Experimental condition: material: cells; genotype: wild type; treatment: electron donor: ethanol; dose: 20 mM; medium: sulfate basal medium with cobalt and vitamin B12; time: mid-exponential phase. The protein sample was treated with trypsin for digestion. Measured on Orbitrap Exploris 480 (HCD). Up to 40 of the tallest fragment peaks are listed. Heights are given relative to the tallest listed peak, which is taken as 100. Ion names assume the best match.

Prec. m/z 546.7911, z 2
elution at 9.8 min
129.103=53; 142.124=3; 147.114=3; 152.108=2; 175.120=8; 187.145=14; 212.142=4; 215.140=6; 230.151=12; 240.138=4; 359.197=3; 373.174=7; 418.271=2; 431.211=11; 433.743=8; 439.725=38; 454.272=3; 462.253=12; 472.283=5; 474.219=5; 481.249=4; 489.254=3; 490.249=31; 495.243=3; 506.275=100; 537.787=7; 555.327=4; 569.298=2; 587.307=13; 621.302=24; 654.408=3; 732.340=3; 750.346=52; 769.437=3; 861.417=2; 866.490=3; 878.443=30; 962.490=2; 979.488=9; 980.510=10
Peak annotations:
y1 +R	175.120
y4 +PSF	506.275
y5 +D	621.302
y6 +E	750.346
y7 +K	878.443
y7^2	439.725
y8 +T	979.488
y8^2	490.249
b2 +LT	215.140
b4 +KE	472.283
b5 +D	587.307
y6-H2O	732.340
y7-NH3	861.417
y7-NH3^2	431.211
b4-H2O	454.272
b5-H2O	569.298
a2	187.145
parent-H2O^2	537.787
internal TK-H2O	212.142
internal TK	230.151
internal TKE	359.197
internal KED	373.174
internal TKED	474.219
Candidate sequences:
#1 LTKEDPSFR | 0.99
Molecular formula: C48H77N13O16
Calculated monoisotopic mass: 1091.5611 Da
Error: +6.0 ppm
Share of listed intensity explained: 76%
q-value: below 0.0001
Neutral mass: 1091.568 Da
Residues whose order the peaks leave open: P6-F8